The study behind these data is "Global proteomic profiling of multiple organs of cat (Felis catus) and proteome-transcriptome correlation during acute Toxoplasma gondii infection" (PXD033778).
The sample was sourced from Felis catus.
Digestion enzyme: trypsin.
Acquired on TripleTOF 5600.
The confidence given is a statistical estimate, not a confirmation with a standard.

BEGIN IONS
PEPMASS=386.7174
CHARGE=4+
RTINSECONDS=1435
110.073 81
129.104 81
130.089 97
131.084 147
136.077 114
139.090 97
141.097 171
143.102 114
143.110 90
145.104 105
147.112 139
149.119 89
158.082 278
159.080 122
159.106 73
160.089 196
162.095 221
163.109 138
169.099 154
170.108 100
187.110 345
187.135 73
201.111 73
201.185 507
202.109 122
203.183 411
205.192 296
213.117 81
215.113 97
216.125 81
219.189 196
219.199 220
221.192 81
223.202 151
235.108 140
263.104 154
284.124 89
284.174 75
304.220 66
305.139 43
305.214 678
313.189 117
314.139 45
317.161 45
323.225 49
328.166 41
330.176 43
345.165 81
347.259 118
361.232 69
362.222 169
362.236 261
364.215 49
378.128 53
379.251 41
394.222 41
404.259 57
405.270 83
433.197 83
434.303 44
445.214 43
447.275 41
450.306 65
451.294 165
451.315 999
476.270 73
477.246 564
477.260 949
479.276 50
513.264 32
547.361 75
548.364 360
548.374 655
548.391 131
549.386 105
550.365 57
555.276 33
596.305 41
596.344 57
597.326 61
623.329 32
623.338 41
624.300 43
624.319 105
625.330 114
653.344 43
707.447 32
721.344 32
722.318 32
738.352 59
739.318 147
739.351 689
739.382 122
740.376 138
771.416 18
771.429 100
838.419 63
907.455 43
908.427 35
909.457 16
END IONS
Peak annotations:
- y1 +K(itraq8), 451.315
- y2 +P, 548.374
- b1 +(itraq8)-G, 362.236
- b2 +D, 477.260
- b3 +F, 624.319
- b4 +D, 739.351
- b5 +V, 838.419
- b4-H2O, 721.344
- b6-H2O, 907.455
- a3, 596.344
- int. DFD, 378.128
Best hit: (itraq8)-GDFDVSAPK(itraq8)
How sure: 99%
Formula: C55[13C]14H110N16[15N]2O21
Bonds covered: 7 of 8
Residues whose order the peaks leave open: S6-A7